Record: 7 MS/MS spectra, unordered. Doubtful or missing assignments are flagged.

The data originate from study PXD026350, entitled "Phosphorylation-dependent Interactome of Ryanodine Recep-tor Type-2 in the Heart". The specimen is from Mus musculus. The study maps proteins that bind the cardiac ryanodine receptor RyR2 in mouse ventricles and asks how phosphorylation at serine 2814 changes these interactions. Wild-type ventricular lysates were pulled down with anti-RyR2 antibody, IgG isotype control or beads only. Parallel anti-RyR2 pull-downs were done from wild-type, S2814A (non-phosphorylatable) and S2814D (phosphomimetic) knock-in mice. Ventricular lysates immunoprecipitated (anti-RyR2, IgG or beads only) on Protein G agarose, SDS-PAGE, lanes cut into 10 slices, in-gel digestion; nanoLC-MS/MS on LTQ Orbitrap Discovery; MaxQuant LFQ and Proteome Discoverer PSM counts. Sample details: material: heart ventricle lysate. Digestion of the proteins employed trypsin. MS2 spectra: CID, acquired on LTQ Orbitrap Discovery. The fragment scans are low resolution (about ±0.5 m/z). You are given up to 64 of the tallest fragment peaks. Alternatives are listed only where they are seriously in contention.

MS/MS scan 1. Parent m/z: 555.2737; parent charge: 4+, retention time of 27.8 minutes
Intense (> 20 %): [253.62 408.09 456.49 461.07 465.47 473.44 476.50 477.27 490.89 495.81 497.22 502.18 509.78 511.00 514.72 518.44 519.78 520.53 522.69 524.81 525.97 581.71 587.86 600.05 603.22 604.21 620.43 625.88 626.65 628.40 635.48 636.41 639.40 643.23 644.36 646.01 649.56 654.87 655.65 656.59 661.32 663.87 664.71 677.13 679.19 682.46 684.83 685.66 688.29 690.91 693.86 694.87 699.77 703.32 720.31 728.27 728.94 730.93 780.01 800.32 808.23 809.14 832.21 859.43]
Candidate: HNSYTC[Carbamidomethyl]EATH[Carbamidomethyl]KTSTSPIVK
Chance of being right: 0.50
Lower-ranked matches: [Carbamidomethyl]-HNSYTC[Carbamidomethyl]EATHKTSTSPIVK (prob. 0.05); HNSYTC[Carbamidomethyl]EATHK[Carbamidomethyl]TSTSPIVK (prob. 0.05); something else (prob. 0.40)
Fragment ions, assuming the first: 456.49 y4 | 502.18 b4 | 603.22 b5 | 628.40 y11++ | 644.36 y6 | 654.87 y12-H2O++ | 663.87 y12++ | 693.86 b11++ | 728.27 y13++ | 859.43 y15++

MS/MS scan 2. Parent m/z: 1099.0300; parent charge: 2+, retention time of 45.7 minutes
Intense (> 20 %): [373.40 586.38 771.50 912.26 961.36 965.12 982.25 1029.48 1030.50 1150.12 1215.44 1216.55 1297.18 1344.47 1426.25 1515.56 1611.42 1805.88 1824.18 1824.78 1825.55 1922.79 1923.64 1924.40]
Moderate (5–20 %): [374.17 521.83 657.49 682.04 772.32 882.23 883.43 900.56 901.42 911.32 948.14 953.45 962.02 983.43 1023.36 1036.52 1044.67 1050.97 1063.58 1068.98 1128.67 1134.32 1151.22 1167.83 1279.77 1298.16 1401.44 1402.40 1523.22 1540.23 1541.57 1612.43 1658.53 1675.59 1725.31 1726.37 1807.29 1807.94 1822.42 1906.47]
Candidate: [Carbamidomethyl]-FAVFC[Carbamidomethyl]NGESVEENANVVVR
Chance of being right: 0.75
Lower-ranked matches: something else (prob. 0.25)
Fragment ions: 373.40 y3 | 521.83 b4 | 586.38 y5 | 657.49 y6 | 682.04 b5 | 771.50 y7 | 772.32 y7 iso1 | 882.23 y8-H2O | 900.56 y8 | 961.36 y17++ | 965.12 b8-NH3 | 982.25 b8 | 983.43 b8 iso1 | 1029.48 y9 | 1030.50 y9 iso1 | 1128.67 y10 | 1215.44 y11 | 1216.55 y11 iso1 | 1297.18 b11 | 1298.16 b11 iso1 | 1344.47 y12 | 1401.44 y13 | 1402.40 y13 iso1 | 1426.25 b12 | 1515.56 y14 | 1540.23 b13 | 1611.42 b14 | 1612.43 b14 iso1 | 1658.53 y15-NH3 | 1675.59 y15 | 1725.31 b15 | 1726.37 b15 iso1 | 1824.78 b16

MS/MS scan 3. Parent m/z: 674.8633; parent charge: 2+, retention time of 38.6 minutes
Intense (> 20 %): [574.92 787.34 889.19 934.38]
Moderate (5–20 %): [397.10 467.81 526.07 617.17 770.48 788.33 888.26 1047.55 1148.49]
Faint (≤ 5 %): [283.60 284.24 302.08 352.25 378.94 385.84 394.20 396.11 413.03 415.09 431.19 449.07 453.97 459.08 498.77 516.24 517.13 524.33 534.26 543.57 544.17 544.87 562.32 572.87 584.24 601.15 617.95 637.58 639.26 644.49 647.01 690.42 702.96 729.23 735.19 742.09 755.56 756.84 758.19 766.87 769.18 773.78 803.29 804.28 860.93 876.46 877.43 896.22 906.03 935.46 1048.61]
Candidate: SITLFPD[Carbamidomethyl]ENKK
Chance of being right: 0.45
Lower-ranked matches: SITLFPDE[Carbamidomethyl]NKK (prob. 0.20); SITLFPDENK[Carbamidomethyl]K (prob. 0.10); something else (prob. 0.25)
Fragment ions, assuming the first: 302.08 b3 | 397.10 b4-H2O | 415.09 b4 | 467.81 y7++ | 534.26 a5 | 544.17 b5-H2O | 562.32 b5 | 574.92 y9++ | 787.34 y6 | 788.33 y6 iso1 | 934.38 y7 | 935.46 y7 iso1 | 1047.55 y8 | 1048.61 y8 iso1 | 1148.49 y9

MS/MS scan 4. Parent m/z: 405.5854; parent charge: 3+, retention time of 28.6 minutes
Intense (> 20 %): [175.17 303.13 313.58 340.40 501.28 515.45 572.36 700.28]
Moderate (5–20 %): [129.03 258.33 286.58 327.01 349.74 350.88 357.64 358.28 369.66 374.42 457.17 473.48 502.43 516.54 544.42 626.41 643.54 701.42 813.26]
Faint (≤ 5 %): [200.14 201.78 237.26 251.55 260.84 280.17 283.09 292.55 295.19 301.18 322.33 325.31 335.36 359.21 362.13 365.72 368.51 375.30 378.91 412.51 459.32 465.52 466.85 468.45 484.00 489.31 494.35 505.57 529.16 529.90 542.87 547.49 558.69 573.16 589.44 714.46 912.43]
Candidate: [Carbamidomethyl]-RSTVAQLVKR
Chance of being right: 0.50
Lower-ranked matches: something else (prob. 0.50)
Fragment ions: 175.17 y1 | 286.58 b5++ | 301.18 b2 | 303.13 y2 | 322.33 y5++ | 357.64 y6++ | 501.28 b4 or y9++ | 515.45 y4 | 516.54 y4 iso1 | 572.36 b5 | 643.54 y5 | 700.28 b6 | 701.42 b6 iso1 | 714.46 y6 | 813.26 b7 or y7 | 912.43 b8

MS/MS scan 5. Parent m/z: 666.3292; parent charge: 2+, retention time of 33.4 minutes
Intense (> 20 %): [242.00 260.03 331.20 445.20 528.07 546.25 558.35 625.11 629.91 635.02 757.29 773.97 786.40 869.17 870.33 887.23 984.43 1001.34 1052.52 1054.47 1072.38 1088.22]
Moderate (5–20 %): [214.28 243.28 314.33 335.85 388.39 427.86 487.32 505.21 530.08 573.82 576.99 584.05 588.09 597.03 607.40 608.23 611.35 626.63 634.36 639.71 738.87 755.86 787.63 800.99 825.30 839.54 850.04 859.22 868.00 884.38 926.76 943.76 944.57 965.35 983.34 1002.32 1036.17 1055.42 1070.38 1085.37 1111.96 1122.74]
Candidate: [Carbamidomethyl]-SDANTDLIGGSPK
Chance of being right: 0.35
Lower-ranked matches: SD[Carbamidomethyl]ANTDLIGGSPK (prob. 0.10); something else (prob. 0.55)
Fragment ions, assuming the first: 242.00 b2-H2O | 260.03 b2 | 331.20 y3 or b3 | 388.39 y4 | 427.86 b4-NH3 | 445.20 y5 or b4 | 528.07 b5-H2O | 546.25 b5 | 558.35 y6 | 757.29 b7-NH3 | 786.40 y8 | 887.23 y9 or b8 | 983.34 b10-H2O | 984.43 b10-NH3 or y10-NH3 | 1001.34 y10 or b10 | 1054.47 y11-H2O | 1055.42 y11-H2O iso1 | 1070.38 b11-H2O | 1072.38 y11

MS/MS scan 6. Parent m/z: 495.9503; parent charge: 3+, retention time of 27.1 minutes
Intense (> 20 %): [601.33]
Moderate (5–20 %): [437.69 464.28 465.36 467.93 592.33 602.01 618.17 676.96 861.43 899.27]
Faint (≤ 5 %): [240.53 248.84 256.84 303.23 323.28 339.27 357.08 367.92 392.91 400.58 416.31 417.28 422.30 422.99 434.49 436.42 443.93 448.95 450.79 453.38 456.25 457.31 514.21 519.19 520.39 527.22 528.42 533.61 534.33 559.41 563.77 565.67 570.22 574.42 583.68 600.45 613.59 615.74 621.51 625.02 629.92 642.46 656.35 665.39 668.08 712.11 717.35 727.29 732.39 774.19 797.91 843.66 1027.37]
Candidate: [Carbamidomethyl]-VKPDKSGVVTDGVK
Chance of being right: 0.70
Lower-ranked matches: something else (prob. 0.30)
Fragment ions: 303.23 y3 | 519.19 y5 | 592.33 b11++ or y12-H2O++ | 601.33 y12++ | 618.17 y6 | 717.35 y7 | 861.43 y9

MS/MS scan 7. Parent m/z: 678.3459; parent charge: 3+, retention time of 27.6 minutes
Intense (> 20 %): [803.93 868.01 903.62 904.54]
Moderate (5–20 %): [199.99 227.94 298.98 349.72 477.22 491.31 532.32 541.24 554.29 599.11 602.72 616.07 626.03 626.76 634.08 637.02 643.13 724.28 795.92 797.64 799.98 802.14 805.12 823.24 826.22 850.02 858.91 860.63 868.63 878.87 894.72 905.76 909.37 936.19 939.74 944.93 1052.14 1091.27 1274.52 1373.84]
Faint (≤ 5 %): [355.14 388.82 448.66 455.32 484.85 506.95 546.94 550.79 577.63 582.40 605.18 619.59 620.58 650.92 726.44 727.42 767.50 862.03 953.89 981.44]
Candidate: [Carbamidomethyl]-VAAQC[Carbamidomethyl]SHAAVSAYKQTQR
Chance of being right: 0.35
Lower-ranked matches: something else (prob. 0.65)
Fragment ions: 199.99 a2 | 227.94 b2 | 298.98 b3 | 532.32 y4 or y9-NH3++ | 541.24 y9++ | 643.13 y5-NH3 | 724.28 y13++ | 803.93 y14++ | 823.24 y6 | 858.91 y15-H2O++ | 868.01 y15++ | 903.62 y16++ | 981.44 y8 | 1052.14 b10